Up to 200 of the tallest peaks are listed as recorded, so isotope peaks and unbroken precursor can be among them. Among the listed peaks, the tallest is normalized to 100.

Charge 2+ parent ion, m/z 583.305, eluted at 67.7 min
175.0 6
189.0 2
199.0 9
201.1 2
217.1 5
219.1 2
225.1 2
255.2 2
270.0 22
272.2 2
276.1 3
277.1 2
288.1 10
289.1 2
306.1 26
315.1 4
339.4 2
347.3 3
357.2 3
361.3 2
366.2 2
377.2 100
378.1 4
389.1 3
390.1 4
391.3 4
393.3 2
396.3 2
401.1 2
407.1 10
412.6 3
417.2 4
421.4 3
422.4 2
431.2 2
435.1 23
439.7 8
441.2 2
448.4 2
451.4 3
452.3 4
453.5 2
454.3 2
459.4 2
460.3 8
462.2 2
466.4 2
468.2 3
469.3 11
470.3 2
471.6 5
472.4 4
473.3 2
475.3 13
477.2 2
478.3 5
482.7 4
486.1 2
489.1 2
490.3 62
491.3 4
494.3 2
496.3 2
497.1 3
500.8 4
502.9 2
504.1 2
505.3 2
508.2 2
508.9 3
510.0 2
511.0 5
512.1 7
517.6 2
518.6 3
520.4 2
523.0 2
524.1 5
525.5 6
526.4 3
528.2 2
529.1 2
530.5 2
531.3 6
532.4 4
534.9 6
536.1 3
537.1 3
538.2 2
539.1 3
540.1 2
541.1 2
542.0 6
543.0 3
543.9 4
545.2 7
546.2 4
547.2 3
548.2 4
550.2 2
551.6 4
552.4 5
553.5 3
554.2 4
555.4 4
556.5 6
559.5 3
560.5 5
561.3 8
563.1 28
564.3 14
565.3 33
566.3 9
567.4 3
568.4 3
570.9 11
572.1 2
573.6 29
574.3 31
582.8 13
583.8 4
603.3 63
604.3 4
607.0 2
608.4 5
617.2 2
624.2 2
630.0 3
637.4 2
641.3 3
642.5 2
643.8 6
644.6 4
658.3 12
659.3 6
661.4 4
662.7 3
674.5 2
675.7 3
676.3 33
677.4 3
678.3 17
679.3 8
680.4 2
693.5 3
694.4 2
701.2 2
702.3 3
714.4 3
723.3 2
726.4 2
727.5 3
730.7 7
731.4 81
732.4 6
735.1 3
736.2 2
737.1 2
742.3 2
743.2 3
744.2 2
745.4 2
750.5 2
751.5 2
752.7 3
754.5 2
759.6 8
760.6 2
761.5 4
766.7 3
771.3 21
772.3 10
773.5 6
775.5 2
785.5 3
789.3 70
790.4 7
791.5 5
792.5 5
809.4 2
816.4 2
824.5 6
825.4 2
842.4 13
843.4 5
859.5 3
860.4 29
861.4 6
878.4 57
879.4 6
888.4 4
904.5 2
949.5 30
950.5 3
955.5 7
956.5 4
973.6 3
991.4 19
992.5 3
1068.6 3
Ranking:
  DTAFQILAMR - 99%
Modified residues: none
Share of listed intensity explained: 56%
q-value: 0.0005
Neutral mass: 1164.595 Da
Ion assignments: 175.0 (y1), 199.0 (b2-18), 217.1 (b2), 270.0 (b3-18), 288.1 (b3), 306.1 (y2), 377.2 (y3), 378.1 (y3 13C), 407.1 (a4), 435.1 (b4), 475.3 (y8^2+), 490.3 (y4), 491.3 (y4 13C), 545.2 (b5-18), 563.1 (b5), 574.3 (p-18^2+), 603.3 (y5), 604.3 (y5 13C), 658.3 (b6-18), 676.3 (b6), 677.4 (b6 13C), 731.4 (y6), 732.4 (y6 13C), 771.3 (b7-18), 789.3 (b7), 790.4 (b7 13C), 842.4 (b8-18), 860.4 (b8), 878.4 (y7), 879.4 (y7 13C), 949.5 (y8), 950.5 (y8 13C), 991.4 (b9), 992.5 (b9 13C)

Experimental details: Digestion enzyme: trypsin. Acquired on LTQ Orbitrap Velos with CID. Fragment tolerance: 0.5 m/z.